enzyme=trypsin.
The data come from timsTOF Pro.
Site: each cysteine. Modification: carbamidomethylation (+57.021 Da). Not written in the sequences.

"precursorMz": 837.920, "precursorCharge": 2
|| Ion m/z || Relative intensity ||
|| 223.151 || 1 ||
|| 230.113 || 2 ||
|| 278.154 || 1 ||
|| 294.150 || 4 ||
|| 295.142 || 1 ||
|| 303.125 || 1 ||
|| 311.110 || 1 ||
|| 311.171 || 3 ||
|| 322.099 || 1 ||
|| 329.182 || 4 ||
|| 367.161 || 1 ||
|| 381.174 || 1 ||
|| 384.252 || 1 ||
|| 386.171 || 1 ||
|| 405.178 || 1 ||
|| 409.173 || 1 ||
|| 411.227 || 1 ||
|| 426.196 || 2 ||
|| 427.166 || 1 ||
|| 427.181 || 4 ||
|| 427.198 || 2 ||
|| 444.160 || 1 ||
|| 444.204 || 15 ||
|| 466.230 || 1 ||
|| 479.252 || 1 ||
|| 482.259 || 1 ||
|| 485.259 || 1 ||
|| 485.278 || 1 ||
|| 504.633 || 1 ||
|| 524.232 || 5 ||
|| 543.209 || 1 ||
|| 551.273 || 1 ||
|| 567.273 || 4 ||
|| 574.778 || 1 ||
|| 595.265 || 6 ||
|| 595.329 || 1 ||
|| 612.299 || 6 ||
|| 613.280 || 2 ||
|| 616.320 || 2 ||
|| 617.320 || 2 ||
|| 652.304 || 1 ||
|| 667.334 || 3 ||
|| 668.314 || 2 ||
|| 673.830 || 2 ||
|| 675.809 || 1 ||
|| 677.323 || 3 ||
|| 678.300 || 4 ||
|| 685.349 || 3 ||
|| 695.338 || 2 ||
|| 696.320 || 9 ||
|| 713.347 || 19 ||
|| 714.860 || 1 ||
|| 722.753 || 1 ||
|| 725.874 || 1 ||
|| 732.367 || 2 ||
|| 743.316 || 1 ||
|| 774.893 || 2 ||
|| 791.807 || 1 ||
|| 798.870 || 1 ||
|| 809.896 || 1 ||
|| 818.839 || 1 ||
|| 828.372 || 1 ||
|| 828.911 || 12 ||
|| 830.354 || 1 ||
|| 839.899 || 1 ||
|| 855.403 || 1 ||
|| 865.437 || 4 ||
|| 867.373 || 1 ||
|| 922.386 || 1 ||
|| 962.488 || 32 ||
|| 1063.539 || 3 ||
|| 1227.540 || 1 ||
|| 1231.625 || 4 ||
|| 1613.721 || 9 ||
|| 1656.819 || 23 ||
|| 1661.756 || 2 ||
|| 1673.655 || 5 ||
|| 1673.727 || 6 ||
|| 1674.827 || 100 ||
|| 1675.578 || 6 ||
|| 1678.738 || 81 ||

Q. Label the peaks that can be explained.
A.
m/z 411.227: y3+
m/z 482.259: y4+
m/z 667.334: y6+
m/z 865.437: y8+
m/z 962.488: y9+
m/z 1063.539: y10+
m/z 1231.625: y12+
m/z 616.320: y12++
m/z 673.830: y13++
m/z 230.113: b2+
m/z 329.182: b3+
m/z 444.204: b4+
m/z 612.299: b6+
m/z 713.347: b7+
m/z 714.860: y14-NH3++
m/z 311.171: b3-H2O+
m/z 426.196: b4-H2O+
m/z 427.181: b4-NH3+
m/z 524.232: b5-NH3+
m/z 595.265: b6-NH3+
m/z 695.338: b7-H2O+
m/z 696.320: b7-NH3+
m/z 685.349: a7+
m/z 828.911: parent-H2O++
m/z 1674.827: parent+

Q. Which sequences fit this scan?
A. QTVDPATPPTGQAYTK
Match confidence: very strong
Competing matches: none

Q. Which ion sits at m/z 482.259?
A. m/z 482.259 is due to y4+, that is, the last 4 residues (AYTK), charge 1+.